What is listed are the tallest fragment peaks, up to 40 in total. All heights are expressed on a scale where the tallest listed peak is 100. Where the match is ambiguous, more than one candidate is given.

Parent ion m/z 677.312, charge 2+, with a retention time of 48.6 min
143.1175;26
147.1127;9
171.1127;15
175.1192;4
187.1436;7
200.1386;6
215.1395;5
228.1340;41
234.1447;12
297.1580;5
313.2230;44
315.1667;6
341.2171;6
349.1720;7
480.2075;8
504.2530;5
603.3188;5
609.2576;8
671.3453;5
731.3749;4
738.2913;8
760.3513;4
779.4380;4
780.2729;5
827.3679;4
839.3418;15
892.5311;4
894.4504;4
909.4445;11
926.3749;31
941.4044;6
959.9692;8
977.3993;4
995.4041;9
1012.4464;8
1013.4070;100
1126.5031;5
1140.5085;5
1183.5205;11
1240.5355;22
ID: LGGISSTEEMDSK (firm, 99%)
PTMs: none | Calculated monoisotopic mass: 1352.6130 Da | Share of listed intensity explained: 79% | Bonds covered: 12 of 12 | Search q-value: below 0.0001 | Protein match: E3 ubiquitin protein ligase (Rnf40, G3I9T8) | Position in protein: 38-50 | Species: Cricetulus griseus | Residues whose order the peaks leave open: none
Marked peaks:
147.1127  y1
234.1447  y2
349.1720  y3
480.2075  y4
609.2576  y5
738.2913  y6
839.3418  y7
926.3749  y8
1013.4070  y9
1126.5031  y10
1183.5205  y11
1240.5355  y12
171.1127  b2
228.1340  b3
341.2171  b4
995.4041  y9-H2O
143.1175  a2
200.1386  a3
313.2230  a4
315.1667  internal-GGIS

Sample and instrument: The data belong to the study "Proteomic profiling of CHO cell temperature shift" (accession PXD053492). The material is from Cricetulus griseus. The sample: strain: CHO-K1 (monoclonal antibody producing); material: cells; medium: SFM-II; treatment: 37 °C (no shift). The proteins were cleaved with trypsin. Fragmentation was carried out by HCD, with Orbitrap Eclipse as the instrument.